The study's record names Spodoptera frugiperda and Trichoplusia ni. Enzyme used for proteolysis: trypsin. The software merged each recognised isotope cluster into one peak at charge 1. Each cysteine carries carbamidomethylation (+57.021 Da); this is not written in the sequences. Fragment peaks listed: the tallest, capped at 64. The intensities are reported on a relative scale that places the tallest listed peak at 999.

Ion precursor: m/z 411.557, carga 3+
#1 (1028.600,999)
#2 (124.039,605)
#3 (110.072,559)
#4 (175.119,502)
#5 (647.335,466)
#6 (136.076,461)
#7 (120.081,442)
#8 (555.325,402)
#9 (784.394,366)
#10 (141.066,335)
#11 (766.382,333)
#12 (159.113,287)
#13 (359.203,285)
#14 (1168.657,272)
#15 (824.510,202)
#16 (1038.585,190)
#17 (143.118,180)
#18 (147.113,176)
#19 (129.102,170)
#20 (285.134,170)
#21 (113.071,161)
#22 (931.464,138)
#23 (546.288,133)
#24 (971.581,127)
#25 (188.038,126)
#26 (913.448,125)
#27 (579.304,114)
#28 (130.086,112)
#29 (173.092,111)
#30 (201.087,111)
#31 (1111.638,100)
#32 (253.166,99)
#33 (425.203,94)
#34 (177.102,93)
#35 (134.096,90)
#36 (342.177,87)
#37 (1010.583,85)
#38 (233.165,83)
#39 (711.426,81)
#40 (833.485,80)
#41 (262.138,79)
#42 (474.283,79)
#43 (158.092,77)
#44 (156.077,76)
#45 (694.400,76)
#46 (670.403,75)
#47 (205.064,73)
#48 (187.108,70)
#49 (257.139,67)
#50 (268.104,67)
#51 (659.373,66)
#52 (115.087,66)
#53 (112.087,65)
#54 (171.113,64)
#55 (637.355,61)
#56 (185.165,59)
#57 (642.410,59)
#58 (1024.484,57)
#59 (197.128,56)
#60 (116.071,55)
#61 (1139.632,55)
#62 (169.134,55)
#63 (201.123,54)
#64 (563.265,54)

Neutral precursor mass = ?
Neutral mass = 3 × (m/z − 1.00728) = 1231.649 Da.

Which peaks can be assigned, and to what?
175.119 -> y1; 359.203 -> y3; 555.325 -> y5; 711.426 -> y6; 824.510 -> y7; 971.581 -> y8; 1028.600 -> y9; 205.064 -> b2; 158.092 -> y1-NH3; 342.177 -> y3-NH3; 694.400 -> y6-NH3; 1010.583 -> y9-H2O; 1111.638 -> y10-CH4SO; 141.066 -> b2-CH4SO; 474.283 -> internal GFLR; 112.087 -> imm(R-NH3); 120.081 -> imm(F)

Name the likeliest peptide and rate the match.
{"GM[+15.9949]GFLRPVPSR": 0.99}

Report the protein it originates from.
Uncharacterized protein C18orf19 homolog A isoform X2 (LOC118273755, A0A9R0DBB1, Spodoptera frugiperda), residues 182 to 192.

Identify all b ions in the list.
b2.